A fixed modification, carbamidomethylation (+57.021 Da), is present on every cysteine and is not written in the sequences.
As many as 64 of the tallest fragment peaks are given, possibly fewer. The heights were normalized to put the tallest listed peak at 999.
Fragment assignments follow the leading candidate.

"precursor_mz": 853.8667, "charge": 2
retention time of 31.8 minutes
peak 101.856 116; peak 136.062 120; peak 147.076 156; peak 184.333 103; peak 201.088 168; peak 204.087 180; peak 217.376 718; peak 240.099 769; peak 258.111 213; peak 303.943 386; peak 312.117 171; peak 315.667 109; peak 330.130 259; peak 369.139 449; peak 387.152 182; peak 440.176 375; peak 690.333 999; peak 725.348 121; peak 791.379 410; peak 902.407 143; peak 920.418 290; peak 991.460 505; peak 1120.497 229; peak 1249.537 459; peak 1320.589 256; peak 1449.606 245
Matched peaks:
y6: 690.333
y7: 791.379
y8: 920.418
y9: 991.460
y10: 1120.497
y11: 1249.537
y12: 1320.589
y13: 1449.606
b2: 258.111
b3: 387.152
y8-H2O: 902.407
b2-H2O: 240.099
b3-H2O: 369.139
b4-H2O: 440.176
int EA: 201.088
int EAE-H2O: 312.117
int EAE: 330.130
Best match: EQEAEEAETPSTEEK (almost certain, 99%)
PTMs: none
Molecular formula: C68H107N17O34
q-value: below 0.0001
Organism: Mus musculus

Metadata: Sample from Mus musculus. Experimental condition: genotype: wild type; health: healthy. Digested with trypsin. Acquired on Q Exactive HF-X with HCD.